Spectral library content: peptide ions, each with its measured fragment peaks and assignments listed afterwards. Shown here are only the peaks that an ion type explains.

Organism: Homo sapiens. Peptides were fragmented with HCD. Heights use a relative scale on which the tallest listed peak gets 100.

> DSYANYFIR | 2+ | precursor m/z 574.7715
86.097 <50> = immonium L/I / 88.040 <6> = a1 / 120.081 <12> = immonium F / 136.076 <100> = immonium Y / 158.093 <1> = y1-NH3 / 175.071 <16> = a2 / 175.119 <20> = y1 / 185.056 <3> = b2-H2O / 203.066 <7> = b2 / 207.113 <9> = int YA-CO /
235.107 <7> = int YA / 271.175 <3> = y2-NH3 / 288.203 <5> = y2 / 348.118 <13> = b3-H2O / 349.151 <3> = int YAN / 366.130 <5> = b3 / 418.244 <3> = y3-NH3 / 435.271 <12> = y3 / 598.335 <14> = y4 / 695.354 <6> = y5-NH3 /
712.378 <38> = y5 / 766.391 <3> = y6-NH3 / 783.414 <50> = y6 / 946.478 <14> = y7
Confidence in the match: 99%

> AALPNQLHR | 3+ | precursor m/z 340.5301
110.072 <2> = immonium H / 112.088 <1> = immonium R-NH3 / 115.087 <23> = a2 / 143.082 <17> = b2 / 157.108 <1> = y1-H2O / 157.134 <10> = int AL-CO / 175.119 <21> = y1 / 183.149 <1> = int LP-CO / 184.108 <4> = int PN-CO / 185.129 <2> = int AL /
211.145 <4> = int LP / 212.103 <15> = int PN / 243.108 <2> = int NQ / 255.477 <2> = y6 3+ / 256.166 <2> = b3 / 294.167 <1> = y2-H2O / 295.153 <1> = y2-NH3 / 312.179 <17> = y2 / 325.672 <1> = y5-NH3 2+ / 334.185 <9> = y5 2+ /
374.200 <16> = y6-NH3 2+ / 382.712 <100> = y6 2+ / 425.262 <18> = y3 / 430.740 <4> = y7-NH3 2+ / 439.255 <11> = y7 2+ / 453.246 <4> = int LPNQ / 535.311 <2> = y4-H2O / 536.296 <5> = y4-NH3 / 553.322 <26> = y4 / 590.306 <4> = int PNQLH /
650.338 <8> = y5-NH3 / 667.365 <50> = y5 / 764.418 <23> = y6
Confidence in the match: 99%